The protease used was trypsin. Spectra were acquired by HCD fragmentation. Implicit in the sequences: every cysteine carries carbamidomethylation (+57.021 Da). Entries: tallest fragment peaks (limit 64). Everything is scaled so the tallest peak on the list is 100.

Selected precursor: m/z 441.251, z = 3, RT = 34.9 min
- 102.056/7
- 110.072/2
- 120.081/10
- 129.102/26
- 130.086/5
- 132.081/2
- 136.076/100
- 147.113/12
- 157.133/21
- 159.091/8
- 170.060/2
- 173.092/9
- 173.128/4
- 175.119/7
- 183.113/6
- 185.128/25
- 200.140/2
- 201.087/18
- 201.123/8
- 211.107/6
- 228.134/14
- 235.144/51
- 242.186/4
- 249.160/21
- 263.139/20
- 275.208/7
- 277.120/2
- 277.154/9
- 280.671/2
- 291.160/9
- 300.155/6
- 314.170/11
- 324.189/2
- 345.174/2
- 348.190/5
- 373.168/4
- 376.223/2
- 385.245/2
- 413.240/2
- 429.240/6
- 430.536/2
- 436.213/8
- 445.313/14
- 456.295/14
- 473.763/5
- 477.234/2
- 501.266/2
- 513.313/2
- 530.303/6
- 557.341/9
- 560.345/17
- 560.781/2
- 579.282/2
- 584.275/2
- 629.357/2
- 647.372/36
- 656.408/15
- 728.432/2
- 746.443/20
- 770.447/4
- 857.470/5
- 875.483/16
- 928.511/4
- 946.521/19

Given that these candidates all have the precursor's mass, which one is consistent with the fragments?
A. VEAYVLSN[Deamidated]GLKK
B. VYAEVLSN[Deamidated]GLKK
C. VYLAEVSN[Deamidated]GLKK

Option C.

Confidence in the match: very strong, 99%
Marked peaks: 147.113 [y1]; 275.208 [y2]; 445.313 [y4]; 560.345 [y5]; 280.671 [y5(2+)]; 647.372 [y6]; 324.189 [y6(2+)]; 746.443 [y7]; 875.483 [y8]; 946.521 [y9]; 473.763 [y9(2+)]; 530.303 [y10(2+)]; 263.139 [b2]; 376.223 [b3]; 129.102 [y1-H2O]; 130.086 [y1-NH3]; 629.357 [y6-H2O]; 728.432 [y7-H2O]; 857.470 [y8-H2O]; 429.240 [y8-H2O(2+)]; 928.511 [y9-H2O]; 235.144 [a2]; 157.133 [internal-LA-CO]; 173.092 [internal-AE-CO]; 185.128 [internal-LA]; 201.087 [internal-AE]; 242.186 [internal-LK]; 249.160 [internal-YL-CO]; 277.154 [internal-YL]; 300.155 [internal-AEV]; 314.170 [internal-LAE]; 348.190 [internal-YLA]; 413.240 [internal-LAEV]; 477.234 [internal-YLAE]; 102.056 [E immonium]; 136.076 [Y immonium]